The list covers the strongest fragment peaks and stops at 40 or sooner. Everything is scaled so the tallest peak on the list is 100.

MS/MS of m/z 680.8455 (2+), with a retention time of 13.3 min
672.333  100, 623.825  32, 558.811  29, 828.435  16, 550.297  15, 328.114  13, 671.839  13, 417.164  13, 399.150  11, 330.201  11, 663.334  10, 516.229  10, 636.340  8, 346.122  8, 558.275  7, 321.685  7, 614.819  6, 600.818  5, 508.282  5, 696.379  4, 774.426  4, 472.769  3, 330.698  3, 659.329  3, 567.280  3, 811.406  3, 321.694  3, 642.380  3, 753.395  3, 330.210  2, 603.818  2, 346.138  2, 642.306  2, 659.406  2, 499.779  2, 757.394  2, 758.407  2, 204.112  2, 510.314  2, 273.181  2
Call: (+42.01)-SDTAVADTRRLN - 99%
Chemical formula: C54H93N19O22 | Precursor mass error: +1.6 ppm | Taxon: Mus musculus | Neutral mass: 1359.676 Da | Order not shown by the fragments: S1-D2, T8-R10
Fragment ions:
672.333  100 p-NH3^2+, 623.825  32 n/a, 558.811  29 y10^2+, 828.435  16 y7-NH3, 550.297  15 y10-NH3^2+, 328.114  13 b3-H2O, 671.839  13 p-H2O^2+, 417.164  13 b4, 399.150  11 b4-H2O, 330.201  11 n/a, 663.334  10 n/a, 516.229  10 b5, 636.340  8 n/a, 346.122  8 b3, 558.275  7 b10^2+, 321.685  7 n/a, 614.819  6 b11^2+, 600.818  5 n/a, 508.282  5 y9^2+, 696.379  4 n/a, 774.426  4 y6, 472.769  3 y8^2+, 330.698  3 n/a, 659.329  3 n/a, 567.280  3 n/a, 811.406  3 n/a, 321.694  3 n/a, 642.380  3 y5-NH3, 753.395  3 n/a, 330.210  2 n/a, 603.818  2 n/a, 346.138  2 n/a, 642.306  2 n/a, 659.406  2 y5, 499.779  2 y9-NH3^2+, 757.394  2 y6-NH3, 758.407  2 n/a, 204.112  2 n/a, 510.314  2 n/a, 273.181  2 n/a

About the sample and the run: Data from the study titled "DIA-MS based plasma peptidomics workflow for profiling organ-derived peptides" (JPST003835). The sample was sourced from Mus musculus. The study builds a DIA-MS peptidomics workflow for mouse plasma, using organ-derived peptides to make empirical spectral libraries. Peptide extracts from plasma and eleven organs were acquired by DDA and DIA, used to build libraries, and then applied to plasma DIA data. Sample details: material: pancreas; extract: endogenous peptide extract. Digestion: none; peptides measured without protease treatment. Instrument of acquisition: timsTOF HT.